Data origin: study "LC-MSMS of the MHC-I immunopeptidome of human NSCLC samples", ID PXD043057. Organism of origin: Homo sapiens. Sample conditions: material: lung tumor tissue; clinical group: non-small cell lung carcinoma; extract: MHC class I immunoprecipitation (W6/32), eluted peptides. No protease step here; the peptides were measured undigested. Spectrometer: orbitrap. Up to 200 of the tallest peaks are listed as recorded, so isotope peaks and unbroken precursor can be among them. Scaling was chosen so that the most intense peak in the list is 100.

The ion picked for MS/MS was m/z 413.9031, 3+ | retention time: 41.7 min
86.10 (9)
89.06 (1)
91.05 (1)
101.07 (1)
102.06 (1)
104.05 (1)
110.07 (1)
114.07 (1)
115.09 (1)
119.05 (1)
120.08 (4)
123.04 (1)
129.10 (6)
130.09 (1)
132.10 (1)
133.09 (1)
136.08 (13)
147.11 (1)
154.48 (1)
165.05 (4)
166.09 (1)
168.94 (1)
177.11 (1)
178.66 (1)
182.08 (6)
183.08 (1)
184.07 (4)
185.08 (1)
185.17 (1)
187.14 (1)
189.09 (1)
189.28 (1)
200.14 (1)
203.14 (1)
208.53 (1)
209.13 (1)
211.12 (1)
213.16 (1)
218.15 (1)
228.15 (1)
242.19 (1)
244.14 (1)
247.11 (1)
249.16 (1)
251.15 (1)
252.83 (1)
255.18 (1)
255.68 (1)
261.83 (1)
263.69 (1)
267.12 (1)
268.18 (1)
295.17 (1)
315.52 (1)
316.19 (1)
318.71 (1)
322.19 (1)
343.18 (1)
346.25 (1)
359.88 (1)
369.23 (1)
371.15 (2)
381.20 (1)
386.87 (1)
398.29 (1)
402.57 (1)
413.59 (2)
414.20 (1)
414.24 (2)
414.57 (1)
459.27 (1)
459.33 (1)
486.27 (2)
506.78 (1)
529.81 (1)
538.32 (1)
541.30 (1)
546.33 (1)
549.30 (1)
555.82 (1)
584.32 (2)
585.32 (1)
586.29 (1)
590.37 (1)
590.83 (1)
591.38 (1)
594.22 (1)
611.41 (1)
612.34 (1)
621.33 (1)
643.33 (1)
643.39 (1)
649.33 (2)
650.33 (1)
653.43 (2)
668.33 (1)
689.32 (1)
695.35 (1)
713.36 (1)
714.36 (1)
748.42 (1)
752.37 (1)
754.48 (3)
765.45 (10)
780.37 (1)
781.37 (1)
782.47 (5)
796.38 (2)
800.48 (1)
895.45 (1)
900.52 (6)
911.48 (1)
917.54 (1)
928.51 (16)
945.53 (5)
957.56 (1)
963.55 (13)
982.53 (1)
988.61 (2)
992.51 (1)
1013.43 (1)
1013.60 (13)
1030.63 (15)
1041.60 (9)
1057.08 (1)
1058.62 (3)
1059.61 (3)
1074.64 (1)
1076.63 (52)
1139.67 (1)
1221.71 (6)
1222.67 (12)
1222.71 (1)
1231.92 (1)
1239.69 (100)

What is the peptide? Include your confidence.
ARLRREYLY, very high

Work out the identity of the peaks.
m/z 86.10: immonium L/I
m/z 102.06: immonium E
m/z 136.08: immonium Y
m/z 182.08: y1
m/z 183.08: y1 isotope
m/z 211.12: b2-NH3
m/z 228.15: b2
m/z 295.17: y2
m/z 318.71: b5-NH3 2+
m/z 506.78: y7 2+
m/z 529.81: b8 2+
m/z 653.43: b5
m/z 754.48: a6
m/z 765.45: b6-NH3
m/z 782.47: b6
m/z 917.54: a7
m/z 928.51: b7-NH3
m/z 945.53: b7
m/z 1030.63: a8
m/z 1041.60: b8-NH3
m/z 1058.62: b8
m/z 1239.69: precursor

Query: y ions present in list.
y1, y2 and y7.